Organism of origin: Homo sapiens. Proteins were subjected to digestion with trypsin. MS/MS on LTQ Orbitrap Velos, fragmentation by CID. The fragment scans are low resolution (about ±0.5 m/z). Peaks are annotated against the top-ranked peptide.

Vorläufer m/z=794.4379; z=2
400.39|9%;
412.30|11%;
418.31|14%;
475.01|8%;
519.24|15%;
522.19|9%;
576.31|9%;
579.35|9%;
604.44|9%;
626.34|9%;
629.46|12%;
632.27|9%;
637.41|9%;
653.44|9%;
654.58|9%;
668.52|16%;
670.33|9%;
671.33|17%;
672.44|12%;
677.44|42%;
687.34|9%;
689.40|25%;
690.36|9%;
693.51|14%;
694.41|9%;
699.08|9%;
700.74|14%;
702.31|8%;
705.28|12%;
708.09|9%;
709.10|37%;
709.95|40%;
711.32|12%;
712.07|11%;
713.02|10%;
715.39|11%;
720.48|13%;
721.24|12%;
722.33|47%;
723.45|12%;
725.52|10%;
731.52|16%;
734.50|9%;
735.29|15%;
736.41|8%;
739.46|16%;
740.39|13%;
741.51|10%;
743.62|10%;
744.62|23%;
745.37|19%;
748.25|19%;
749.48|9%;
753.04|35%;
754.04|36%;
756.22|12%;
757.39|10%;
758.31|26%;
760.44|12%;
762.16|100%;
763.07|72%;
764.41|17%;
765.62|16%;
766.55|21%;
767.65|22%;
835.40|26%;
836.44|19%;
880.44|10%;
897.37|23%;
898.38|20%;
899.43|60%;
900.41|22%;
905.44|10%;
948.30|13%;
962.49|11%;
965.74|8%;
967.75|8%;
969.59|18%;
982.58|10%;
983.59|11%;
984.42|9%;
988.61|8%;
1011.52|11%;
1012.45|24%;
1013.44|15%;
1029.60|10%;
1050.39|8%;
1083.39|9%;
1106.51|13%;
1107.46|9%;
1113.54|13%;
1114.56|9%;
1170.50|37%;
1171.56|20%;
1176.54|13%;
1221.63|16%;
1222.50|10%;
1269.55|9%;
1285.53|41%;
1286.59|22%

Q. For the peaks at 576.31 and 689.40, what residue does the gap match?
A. The match is leucine or isoleucine (L/I): gap 113.09, residue mass 113.08.

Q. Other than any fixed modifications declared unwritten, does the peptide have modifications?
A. Yes, it carries a SILAC label on K3, carbamidomethylation on C9, oxidation on M12 and a SILAC label on K14.

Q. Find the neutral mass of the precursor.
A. (m/z − 1.00728) × 2 = 1586.861 Da.

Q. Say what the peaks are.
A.
626.34  y5
899.43  y7 +LC[Carbamidomethyl]
1012.45  y8 +I
1113.54  y9 +T
1170.50  y10 +G
1285.53  y11 +D
418.31  b4
576.31  b6 +GT
689.40  b7 +I
962.49  b9 +LC[Carbamidomethyl]
1176.54  b11 +TL
671.33  b7-H2O
690.36  b7 isotope
900.41  y7 isotope
1013.44  y8 isotope
1114.56  y9 isotope
1171.56  y10 isotope
1286.59  y11 isotope

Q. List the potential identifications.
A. GLK[Label:2H(4)]DGTILC[Carbamidomethyl]TLM[Oxidation]NK[Label:2H(4)] [firm, 98%]

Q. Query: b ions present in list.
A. b4, b6, b7, b9 and b11.